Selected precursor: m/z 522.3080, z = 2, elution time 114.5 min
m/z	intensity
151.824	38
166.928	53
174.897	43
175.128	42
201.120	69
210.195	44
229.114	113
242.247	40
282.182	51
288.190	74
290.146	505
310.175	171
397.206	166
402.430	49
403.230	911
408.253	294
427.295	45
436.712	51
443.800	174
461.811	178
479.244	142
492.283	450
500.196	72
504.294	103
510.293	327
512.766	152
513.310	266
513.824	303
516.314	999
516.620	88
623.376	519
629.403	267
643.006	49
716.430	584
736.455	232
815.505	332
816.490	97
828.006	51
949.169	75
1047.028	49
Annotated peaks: 290.146 [y2 +DR], 403.230 [y3 +L], 516.314 [y4 +L], 629.403 [y5 +L], 716.430 [y6 +S], 815.505 [y7 +V], 408.253 [y7++], 310.175 [b3-H2O], 397.206 [b4-H2O], 510.293 [b5-H2O], 623.376 [b6-H2O], 736.455 [b7-H2O]
Top hit: EVVSLLLDR
Confidence: 99%
Mods: none
Molecular formula: C46H82N12O15
Error: -0.8 ppm
Intensity explained: 64%
Bond coverage: 6 of 8
Precursor neutral mass: 1042.601 Da
Residues the ladder does not order: E1-V2, D8-R9

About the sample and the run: Species: Homo sapiens. Sample conditions: material: peripheral blood mononuclear cells; clinical group: acute myeloid leukemia; extract: HLA-bound peptides (immunoprecipitation). No enzymatic digestion preceded the measurement of these peptides. The experiment used CID for fragmentation.